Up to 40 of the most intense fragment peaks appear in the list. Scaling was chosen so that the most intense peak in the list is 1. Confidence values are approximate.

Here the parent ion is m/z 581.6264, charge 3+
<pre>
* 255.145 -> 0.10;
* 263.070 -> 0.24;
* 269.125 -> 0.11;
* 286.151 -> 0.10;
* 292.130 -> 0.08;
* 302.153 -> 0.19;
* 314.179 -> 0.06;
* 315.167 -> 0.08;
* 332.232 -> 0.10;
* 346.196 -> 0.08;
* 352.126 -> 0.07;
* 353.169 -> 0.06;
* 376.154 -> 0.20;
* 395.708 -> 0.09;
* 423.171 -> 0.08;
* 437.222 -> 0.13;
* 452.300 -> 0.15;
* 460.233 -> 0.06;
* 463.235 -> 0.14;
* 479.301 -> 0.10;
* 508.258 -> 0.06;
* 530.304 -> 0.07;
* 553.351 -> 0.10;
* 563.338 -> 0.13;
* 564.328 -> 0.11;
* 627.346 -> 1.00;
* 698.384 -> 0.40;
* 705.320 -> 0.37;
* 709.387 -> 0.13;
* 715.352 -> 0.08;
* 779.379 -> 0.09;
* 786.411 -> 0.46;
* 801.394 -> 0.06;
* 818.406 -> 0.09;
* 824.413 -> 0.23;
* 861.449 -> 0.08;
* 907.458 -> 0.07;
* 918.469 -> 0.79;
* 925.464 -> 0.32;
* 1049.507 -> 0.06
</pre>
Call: GKEFQDITN(deam)ETFKGK - very strong
Formula: C77H119N19O27; Theoretical neutral mass: 1741.8523 Da; Bonds covered: 8 of 14; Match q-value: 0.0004; Protein's organism: Myxococcus xanthus; Neutral mass: 1741.857 Da; Residues whose order the peaks leave open: G1-K2, F4-D6, E10-T11, K13-K15
Ions assigned:
<pre>
* 255.145 -> 0.10 [none];
* 263.070 -> 0.24 [none];
* 269.125 -> 0.11 [none];
* 286.151 -> 0.10 [none];
* 292.130 -> 0.08 [none];
* 302.153 -> 0.19 [none];
* 314.179 -> 0.06 [none];
* 315.167 -> 0.08 [b3];
* 332.232 -> 0.10 [y3];
* 346.196 -> 0.08 [y6-H2O++];
* 352.126 -> 0.07 [none];
* 353.169 -> 0.06 [b6++];
* 376.154 -> 0.20 [none];
* 395.708 -> 0.09 [none];
* 423.171 -> 0.08 [none];
* 437.222 -> 0.13 [none];
* 452.300 -> 0.15 [none];
* 460.233 -> 0.06 [b8++];
* 463.235 -> 0.14 [y8++];
* 479.301 -> 0.10 [y4];
* 508.258 -> 0.06 [none];
* 530.304 -> 0.07 [none];
* 553.351 -> 0.10 [none];
* 563.338 -> 0.13 [none];
* 564.328 -> 0.11 [none];
* 627.346 -> 1.00 [none];
* 698.384 -> 0.40 [none];
* 705.320 -> 0.37 [b6];
* 709.387 -> 0.13 [y6];
* 715.352 -> 0.08 [none];
* 779.379 -> 0.09 [y13++];
* 786.411 -> 0.46 [none];
* 801.394 -> 0.06 [b7-NH3];
* 818.406 -> 0.09 [b7];
* 824.413 -> 0.23 [y7];
* 861.449 -> 0.08 [none];
* 907.458 -> 0.07 [y8-H2O];
* 918.469 -> 0.79 [none];
* 925.464 -> 0.32 [y8];
* 1049.507 -> 0.06 [none]
</pre>

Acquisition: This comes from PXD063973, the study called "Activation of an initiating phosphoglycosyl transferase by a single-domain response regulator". Material from Myxococcus xanthus DK 1622 was analysed. The sample: strain: DK1622 background; material: cells. Protease for the digest: trypsin. Instrument: Orbitrap Exploris 480; fragmentation: HCD.